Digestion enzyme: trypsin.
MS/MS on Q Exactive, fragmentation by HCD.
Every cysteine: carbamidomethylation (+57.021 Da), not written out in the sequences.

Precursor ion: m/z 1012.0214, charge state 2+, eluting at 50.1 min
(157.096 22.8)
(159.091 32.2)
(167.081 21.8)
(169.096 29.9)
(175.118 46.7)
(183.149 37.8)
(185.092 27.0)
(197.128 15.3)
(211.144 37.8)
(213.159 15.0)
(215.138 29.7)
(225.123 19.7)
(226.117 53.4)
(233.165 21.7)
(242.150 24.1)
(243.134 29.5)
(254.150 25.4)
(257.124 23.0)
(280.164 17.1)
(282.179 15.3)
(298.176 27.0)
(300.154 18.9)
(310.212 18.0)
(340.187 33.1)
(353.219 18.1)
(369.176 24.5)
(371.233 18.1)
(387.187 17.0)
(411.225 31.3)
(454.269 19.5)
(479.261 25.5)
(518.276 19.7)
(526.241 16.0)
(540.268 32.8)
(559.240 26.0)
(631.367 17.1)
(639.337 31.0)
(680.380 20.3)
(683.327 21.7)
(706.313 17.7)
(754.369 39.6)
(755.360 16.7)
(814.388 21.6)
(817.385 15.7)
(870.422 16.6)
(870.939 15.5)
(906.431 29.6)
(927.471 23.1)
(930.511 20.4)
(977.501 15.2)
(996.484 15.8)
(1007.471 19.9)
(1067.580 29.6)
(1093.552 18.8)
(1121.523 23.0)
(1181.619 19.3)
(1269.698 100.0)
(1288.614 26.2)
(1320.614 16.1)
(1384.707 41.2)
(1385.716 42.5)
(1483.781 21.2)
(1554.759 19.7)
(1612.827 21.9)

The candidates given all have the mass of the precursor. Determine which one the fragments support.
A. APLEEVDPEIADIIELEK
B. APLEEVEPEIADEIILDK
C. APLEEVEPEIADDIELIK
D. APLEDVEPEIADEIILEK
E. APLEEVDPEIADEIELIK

The answer is A, APLEEVDPEIADIIELEK. Per candidate, the matched b and y ions number 14 for A, 8 for B, 8 for C, 9 for D and 12 for E.

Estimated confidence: 0.90
Ion assignments:
b(2)+	169.096
b(3)+	282.179
internal IAD	300.154
internal PLE	340.187
y(3)-H2O+	371.233
b(4)+	411.225
y(4)+	518.276
b(5)+	540.268
y(5)+	631.367
b(6)+	639.337
internal PLEEVD	683.327
b(7)+	754.369
y(8)+	930.511
b(10)+	1093.552
y(11)+	1269.698
y(12)+	1384.707
y(12)+ iso1	1385.716
y(13)+	1483.781
y(14)+	1612.827